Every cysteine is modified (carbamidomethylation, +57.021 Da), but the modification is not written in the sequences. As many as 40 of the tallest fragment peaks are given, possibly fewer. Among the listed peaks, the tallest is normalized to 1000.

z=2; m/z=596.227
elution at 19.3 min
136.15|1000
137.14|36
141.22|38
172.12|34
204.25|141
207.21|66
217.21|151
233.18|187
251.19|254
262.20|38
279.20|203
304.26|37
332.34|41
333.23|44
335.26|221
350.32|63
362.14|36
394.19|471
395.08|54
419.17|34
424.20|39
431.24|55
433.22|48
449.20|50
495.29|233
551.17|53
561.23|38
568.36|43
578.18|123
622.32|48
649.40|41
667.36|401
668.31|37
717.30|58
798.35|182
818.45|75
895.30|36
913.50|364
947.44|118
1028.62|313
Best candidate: YDDMAACMKS 75%
Matched peaks:
136.15|1000 ?
137.14|36 ?
141.22|38 ?
172.12|34 ?
204.25|141 ?
207.21|66 ?
217.21|151 y2-NH3+
233.18|187 ?
251.19|254 a2+
262.20|38 b2-NH3+
279.20|203 b2+
304.26|37 ?
332.34|41 ?
333.23|44 ?
335.26|221 ?
350.32|63 ?
362.14|36 ?
394.19|471 b3+
395.08|54 b3+ iso1
419.17|34 ?
424.20|39 ?
431.24|55 ?
433.22|48 ?
449.20|50 ?
495.29|233 ?
551.17|53 ?
561.23|38 ?
568.36|43 a5+
578.18|123 ?
622.32|48 ?
649.40|41 ?
667.36|401 y6+
668.31|37 y6+ iso1
717.30|58 ?
798.35|182 y7+
818.45|75 ?
895.30|36 ?
913.50|364 y8+
947.44|118 ?
1028.62|313 y9+

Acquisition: Species in the dataset: Homo sapiens and Human coronavirus OC43. Proteins were cut into peptides with trypsin. Mass spectrometer Orbitrap Fusion Lumos, fragmentation HCD. Low-resolution MS/MS; allow 0.5 m/z on fragment masses.